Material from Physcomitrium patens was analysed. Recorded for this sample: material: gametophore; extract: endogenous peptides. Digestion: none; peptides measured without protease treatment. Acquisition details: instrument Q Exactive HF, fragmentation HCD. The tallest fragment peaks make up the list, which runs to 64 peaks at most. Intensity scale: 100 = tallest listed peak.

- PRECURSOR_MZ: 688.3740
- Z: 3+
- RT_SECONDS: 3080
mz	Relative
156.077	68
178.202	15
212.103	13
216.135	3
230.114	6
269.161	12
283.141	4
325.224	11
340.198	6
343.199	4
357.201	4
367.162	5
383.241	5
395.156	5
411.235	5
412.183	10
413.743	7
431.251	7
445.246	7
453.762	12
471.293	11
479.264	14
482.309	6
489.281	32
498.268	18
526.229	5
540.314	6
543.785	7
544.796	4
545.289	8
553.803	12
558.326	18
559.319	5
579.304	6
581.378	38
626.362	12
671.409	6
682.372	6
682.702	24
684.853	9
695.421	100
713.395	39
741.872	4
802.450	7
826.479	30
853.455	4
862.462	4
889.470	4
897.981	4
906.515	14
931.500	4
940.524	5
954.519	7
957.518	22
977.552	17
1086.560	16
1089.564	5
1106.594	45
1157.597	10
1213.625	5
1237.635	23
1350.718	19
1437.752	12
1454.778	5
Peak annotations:
  156.077 y1
  269.161 y2
  340.198 y3
  411.235 y4
  498.268 y5
  626.362 y6
  713.395 y7
  357.201 y7++
  826.479 y8
  413.743 y8++
  957.518 y9
  479.264 y9++
  1086.560 y10
  543.785 y10++
  1157.597 y11
  579.304 y11++
  684.853 y13++
  741.872 y14++
  383.241 b3
  482.309 b4
  581.378 b5
  695.421 b6
  906.515 b8
  453.762 b8++
  977.552 b9
  489.281 b9++
  1106.594 b10
  553.803 b10++
  1237.635 b11
  1350.718 b12
  1437.752 b13
  862.462 b16++
  897.981 b17++
  954.519 b18++
  445.246 b8-NH3++
  1089.564 b10-NH3
  544.796 b10-H2O++
  545.289 b10-NH3++
  853.455 b16-H2O++
  889.470 b17-NH3++
  682.372 parent-H2O+++
  682.702 parent-NH3+++
  212.103 internal-NP
  216.135 internal-SK
  230.114 internal-SAA
  283.141 internal-PNA
  343.199 internal-SAAL
  412.183 internal-PNAE
Call: [+42.0106]-AIRVVNPNAEMLSKSAALH
Posterior probability: 0.99
PTMs: acetylation on the N-terminus
Formula: C89H151N27O27S
Calculated monoisotopic mass: 2062.0993 Da
Error: +0.4 ppm
Explained intensity: 86%
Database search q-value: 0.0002
Neutral mass: 2062.100 Da
Order not shown by the fragments: A1-R3, P7-N8